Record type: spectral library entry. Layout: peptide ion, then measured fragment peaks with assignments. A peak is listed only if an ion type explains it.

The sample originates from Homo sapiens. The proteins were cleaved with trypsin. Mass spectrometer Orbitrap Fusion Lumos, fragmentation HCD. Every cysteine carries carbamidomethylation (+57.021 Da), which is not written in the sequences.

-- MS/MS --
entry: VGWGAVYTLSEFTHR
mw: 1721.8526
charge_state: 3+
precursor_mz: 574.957
# M/Z	I [%]	assignment
129.102	10	a2
136.076	12	Imm-Y
157.097	17	b2
159.091	78	Imm-W
175.119	15	y1
216.113	8	GW-CO internal
228.134	15	GAV internal
244.108	23	GW internal
301.129	15	GWG internal
312.177	9	y2
315.145	15	WGA internal
372.166	19	GWGA internal
388.687	10	y6++
400.198	8	b4
413.225	16	y3
443.239	16	a5
471.235	14	b5
495.753	10	y8++
560.293	31	y4
568.281	8	y9-H2O++
577.284	28	y9++
626.819	22	y10++
662.338	14	y11++
681.843	8	y12-H2O++
689.336	26	y5
690.848	53	y12++
775.375	7	y13-NH3++
776.367	100	y6
783.887	15	y13++
812.398	31	y14++
889.451	57	y7
990.498	76	y8
1135.549	8	y9-H2O
1153.560	96	y9
1252.628	22	y10
1380.686	10	y12
Assignment confidence: 0.99

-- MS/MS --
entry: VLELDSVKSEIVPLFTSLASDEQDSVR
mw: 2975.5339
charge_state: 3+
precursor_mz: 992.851
# M/Z	I [%]	assignment
120.080	7	Imm-F
175.118	8	y1
183.148	13	PL-CO internal
185.164	8	a2
211.143	20	PL internal
213.159	8	b2
342.201	8	b3
358.211	13	PLF internal
361.218	12	y3
459.259	9	PLFT internal
476.246	8	y4
570.311	6	b5
604.303	10	y5
656.869	6	b12++
705.396	10	b13++
733.346	21	y6
738.401	10	b7-H2O
756.412	6	b7
832.910	10	y15++
848.373	24	y7
935.405	78	y8
971.540	7	b9
988.427	7	y9-H2O
1006.442	100	y9
1100.582	20	b10
1119.527	24	y10
1206.557	31	y11
1213.665	26	b11
1294.725	6	b12-H2O
1307.606	27	y12
1312.734	69	b12
1454.672	14	y13
1522.869	12	b14
1664.807	12	y15
Assignment confidence: 0.99

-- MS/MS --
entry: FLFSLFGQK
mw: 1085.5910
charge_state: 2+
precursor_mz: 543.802
# M/Z	I [%]	assignment
120.081	45	Imm-F
129.102	2	y1-H2O
147.113	2	y1
207.113	1	FS-CO internal
233.165	68	a2
235.108	2	FS internal
257.161	1	y2-H2O
258.145	2	y2-NH3
261.159	25	b2
275.171	2	y2
315.166	1	y3-NH3
330.181	4	LFS-H2O internal
332.193	11	y3
333.155	2	FGQ internal
348.191	3	LFS internal
408.227	1	b3
413.726	1	y7++
467.265	1	a4
477.249	1	b4-H2O
479.261	13	y4
495.260	1	b4
592.345	10	y5
679.377	29	y6
808.434	3	y7-H2O
809.420	3	y7-NH3
826.445	100	y7
939.528	11	y8
Assignment confidence: 0.99